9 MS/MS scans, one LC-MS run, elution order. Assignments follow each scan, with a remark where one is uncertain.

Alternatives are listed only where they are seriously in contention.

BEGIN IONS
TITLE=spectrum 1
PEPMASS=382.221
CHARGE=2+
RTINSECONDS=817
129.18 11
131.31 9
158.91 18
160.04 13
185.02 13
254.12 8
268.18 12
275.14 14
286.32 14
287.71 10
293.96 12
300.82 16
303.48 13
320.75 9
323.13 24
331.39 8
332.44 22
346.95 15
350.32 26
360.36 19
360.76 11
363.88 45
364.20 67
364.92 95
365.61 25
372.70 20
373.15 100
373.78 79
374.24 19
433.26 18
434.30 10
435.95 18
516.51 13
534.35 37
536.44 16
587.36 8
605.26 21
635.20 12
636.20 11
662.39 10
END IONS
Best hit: TGATGTKK
Reliability: near certain, 98%
Calculated monoisotopic mass: 762.4236 Da
Backbone bonds with an ion: 5 of 7
Protein: Geranylgeranyl diphosphate reductase, chloroplastic (CHLP, Q9CA67)
Location: 194-201
Organism: Arabidopsis thaliana
Peak annotations:
* 275.14 = y2 +KK
* 433.26 = y4 +GT
* 534.35 = y5 +T
* 605.26 = y6 +A
* 662.39 = y7 +G
* 331.39 = y7^2+
* 158.91 = b2 +TG
* 587.36 = y6-H2O
* 373.15 = parent-H2O^2+

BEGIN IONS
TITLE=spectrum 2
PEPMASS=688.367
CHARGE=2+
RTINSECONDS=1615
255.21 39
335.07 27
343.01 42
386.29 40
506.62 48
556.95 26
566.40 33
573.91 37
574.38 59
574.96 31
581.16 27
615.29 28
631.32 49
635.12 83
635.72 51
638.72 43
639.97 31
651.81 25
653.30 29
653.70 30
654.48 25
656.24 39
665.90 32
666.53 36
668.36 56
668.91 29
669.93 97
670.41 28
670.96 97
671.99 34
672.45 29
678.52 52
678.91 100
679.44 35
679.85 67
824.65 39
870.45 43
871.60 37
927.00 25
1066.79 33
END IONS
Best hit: VDVNGDKAAPVYK
Reliability: very likely, 90%
Calculated monoisotopic mass: 1374.7143 Da
Backbone bonds with an ion: 2 of 12
Peak annotations:
* 506.62 = y4
* 870.45 = b9
* 1066.79 = b11 +PV

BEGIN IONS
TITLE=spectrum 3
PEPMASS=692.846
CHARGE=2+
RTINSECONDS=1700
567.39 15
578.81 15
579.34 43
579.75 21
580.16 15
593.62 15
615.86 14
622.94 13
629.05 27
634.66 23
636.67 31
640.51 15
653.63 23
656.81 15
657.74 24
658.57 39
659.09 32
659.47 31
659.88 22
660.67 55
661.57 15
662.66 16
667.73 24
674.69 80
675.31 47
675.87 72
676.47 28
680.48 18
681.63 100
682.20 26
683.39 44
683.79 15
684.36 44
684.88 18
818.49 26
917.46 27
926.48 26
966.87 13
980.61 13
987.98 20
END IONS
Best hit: GAAHMVPYAQPSR
Reliability: very likely, 90%
Calculated monoisotopic mass: 1383.6718 Da
Backbone bonds with an ion: 3 of 12
Peak annotations:
* 818.49 = y7
* 917.46 = y8 +V
* 629.05 = y11^2+ +AHM
* 567.39 = b6
* 683.79 = parent-H2O^2+

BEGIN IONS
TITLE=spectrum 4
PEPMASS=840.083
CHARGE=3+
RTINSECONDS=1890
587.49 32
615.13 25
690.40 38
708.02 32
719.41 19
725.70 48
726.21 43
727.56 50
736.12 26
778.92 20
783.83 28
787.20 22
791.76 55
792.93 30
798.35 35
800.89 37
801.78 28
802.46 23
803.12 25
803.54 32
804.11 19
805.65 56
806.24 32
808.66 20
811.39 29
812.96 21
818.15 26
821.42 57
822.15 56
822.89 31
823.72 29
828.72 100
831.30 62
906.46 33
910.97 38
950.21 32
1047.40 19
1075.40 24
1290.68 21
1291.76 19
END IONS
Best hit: QKLDVNKETGDNEEDISIQSQK
Reliability: very likely, 90%
Calculated monoisotopic mass: 2517.2195 Da
Backbone bonds with an ion: 7 of 21
Peak annotations:
* 690.40 = y6
* 803.54 = y7 +I
* 1047.40 = y9 +ED
* 1290.68 = y11 +NE
* 910.97 = y16^2+
* 1075.40 = y19^2+ +DVN
* 615.13 = b11^2+
* 800.89 = b14^2+ +NEE
* 1291.76 = y11 M+1

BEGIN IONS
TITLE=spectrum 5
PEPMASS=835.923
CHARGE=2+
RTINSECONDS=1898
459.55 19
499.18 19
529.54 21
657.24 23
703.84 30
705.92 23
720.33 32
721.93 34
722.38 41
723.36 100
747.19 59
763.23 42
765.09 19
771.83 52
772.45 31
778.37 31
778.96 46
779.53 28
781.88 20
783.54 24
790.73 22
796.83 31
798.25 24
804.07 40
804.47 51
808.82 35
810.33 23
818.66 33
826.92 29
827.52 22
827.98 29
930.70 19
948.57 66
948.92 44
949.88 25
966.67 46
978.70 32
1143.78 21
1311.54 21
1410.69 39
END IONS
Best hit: VKDADGHPC[Carbamidomethyl]FALVNK
Reliability: very likely, 90%
Calculated monoisotopic mass: 1669.8246 Da
Backbone bonds with an ion: 5 of 14
Peak annotations:
* 948.57 = y8
* 722.38 = y13^2+
* 529.54 = b5
* 723.36 = b7 +GH
* 1311.54 = b12
* 1410.69 = b13 +V
* 705.92 = b13^2+
* 826.92 = parent-H2O^2+

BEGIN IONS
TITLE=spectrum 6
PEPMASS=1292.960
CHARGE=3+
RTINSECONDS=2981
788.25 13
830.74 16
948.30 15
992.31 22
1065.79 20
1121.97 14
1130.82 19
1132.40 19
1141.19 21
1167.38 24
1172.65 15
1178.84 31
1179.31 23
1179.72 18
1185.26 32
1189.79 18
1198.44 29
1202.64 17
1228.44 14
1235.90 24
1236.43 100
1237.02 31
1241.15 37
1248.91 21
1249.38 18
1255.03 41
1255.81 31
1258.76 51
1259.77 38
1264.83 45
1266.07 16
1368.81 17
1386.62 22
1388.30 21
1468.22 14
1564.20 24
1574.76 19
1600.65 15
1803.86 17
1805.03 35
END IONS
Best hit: GSNGSAPVKPTNQATLNTSSNLYGMGAPGGGLAAGYQDPR
Reliability: toss-up, 60%
Peak annotations:
* 1258.76 = y13
* 1386.62 = y15 +GA
* 1574.76 = y17 +GM
* 1600.65 = b35^2+
* 1368.81 = y15-H2O
* 1237.02 = b25-H2O^2+
* 788.25 = y7-H2O or y17^2+
* 1259.77 = y13 M+1

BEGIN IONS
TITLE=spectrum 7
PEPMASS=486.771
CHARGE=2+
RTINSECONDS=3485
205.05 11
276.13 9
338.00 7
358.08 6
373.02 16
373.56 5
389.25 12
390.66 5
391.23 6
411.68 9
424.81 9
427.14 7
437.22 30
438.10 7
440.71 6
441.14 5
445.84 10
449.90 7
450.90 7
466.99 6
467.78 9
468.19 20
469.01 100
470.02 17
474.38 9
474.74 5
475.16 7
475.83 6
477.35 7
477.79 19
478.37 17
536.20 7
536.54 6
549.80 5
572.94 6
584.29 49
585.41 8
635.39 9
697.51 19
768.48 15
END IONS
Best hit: GFALFVYR
Reliability: near certain, 99%
Calculated monoisotopic mass: 971.5229 Da
Backbone bonds with an ion: 5 of 7
Peak annotations:
* 437.22 = y3 +VYR
* 584.29 = y4 +F
* 697.51 = y5 +L
* 768.48 = y6 +A
* 205.05 = b2 +GF
* 276.13 = b3 +A
* 389.25 = b4 +L
* 536.20 = b5 +F
* 635.39 = b6 +V
* 477.79 = parent-H2O^2+
* 438.10 = y3 M+1
* 585.41 = y4 M+1

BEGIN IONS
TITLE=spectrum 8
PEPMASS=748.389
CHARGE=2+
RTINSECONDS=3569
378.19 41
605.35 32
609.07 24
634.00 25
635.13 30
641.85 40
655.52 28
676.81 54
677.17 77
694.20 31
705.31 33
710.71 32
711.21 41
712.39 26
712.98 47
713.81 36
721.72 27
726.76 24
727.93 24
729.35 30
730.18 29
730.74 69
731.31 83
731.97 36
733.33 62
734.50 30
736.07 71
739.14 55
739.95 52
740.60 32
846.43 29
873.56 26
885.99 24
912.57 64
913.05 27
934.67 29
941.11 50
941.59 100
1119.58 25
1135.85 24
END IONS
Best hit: VDFSNSLELIGSSK
Reliability: toss-up, 60%
Peak annotations:
* 378.19 = y4
* 733.33 = y7 +ELI
* 846.43 = y8 +L
* 739.14 = parent-H2O^2+
* 734.50 = y7 M+1

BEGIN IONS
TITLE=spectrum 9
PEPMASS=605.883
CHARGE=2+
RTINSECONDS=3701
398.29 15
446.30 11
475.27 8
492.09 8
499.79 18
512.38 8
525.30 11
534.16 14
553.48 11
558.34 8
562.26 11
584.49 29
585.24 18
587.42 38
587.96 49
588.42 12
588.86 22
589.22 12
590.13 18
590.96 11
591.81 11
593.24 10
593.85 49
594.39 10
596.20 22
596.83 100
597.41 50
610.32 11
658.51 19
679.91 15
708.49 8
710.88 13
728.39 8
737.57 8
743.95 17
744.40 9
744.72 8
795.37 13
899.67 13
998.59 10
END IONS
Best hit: IVVQLALDLAR
Reliability: near certain, 98%
Calculated monoisotopic mass: 1209.7445 Da
Backbone bonds with an ion: 5 of 10
Protein: Serine/threonine-protein kinase 52 (CBC2, Q9FGB1)
Location: 203-213
Organism: Arabidopsis thaliana
Peak annotations:
* 587.42 = y5
* 658.51 = y6 +A
* 899.67 = y8 +QL
* 998.59 = y9 +V
* 553.48 = b5
* 737.57 = b7 +AL
* 596.83 = parent-H2O^2+

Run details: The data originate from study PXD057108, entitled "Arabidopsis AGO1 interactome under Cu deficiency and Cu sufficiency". The sample is from Arabidopsis thaliana. For digestion, trypsin was used. Instrument used: Orbitrap Fusion. Fragmentation used: CID. The fragment scans are low resolution (about ±0.5 m/z).